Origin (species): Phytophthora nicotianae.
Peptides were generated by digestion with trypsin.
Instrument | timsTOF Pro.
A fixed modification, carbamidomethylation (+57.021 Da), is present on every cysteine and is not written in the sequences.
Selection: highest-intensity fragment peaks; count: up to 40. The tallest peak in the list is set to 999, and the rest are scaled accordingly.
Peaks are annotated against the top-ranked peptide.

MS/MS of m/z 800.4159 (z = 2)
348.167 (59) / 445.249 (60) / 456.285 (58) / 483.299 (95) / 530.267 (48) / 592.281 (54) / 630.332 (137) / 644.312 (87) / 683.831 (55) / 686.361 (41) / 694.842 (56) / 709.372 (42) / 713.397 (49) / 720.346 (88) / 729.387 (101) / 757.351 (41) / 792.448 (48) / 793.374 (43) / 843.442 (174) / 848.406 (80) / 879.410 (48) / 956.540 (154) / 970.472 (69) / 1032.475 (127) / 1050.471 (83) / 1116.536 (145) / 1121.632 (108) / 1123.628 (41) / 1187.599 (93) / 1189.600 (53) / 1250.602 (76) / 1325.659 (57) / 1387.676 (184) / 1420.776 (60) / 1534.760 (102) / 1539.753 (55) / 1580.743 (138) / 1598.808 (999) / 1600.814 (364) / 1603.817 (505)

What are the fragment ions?
483.299 (y5) | 630.332 (y6 +M(ox)) | 729.387 (y7 +V) | 843.442 (y8 +N) | 956.540 (y9 +L) | 1187.599 (y11 +AC) | 1387.676 (y13 +AE) | 644.312 (b6)

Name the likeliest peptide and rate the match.
1) LVAEACLNVM(ox)PAAPK - firm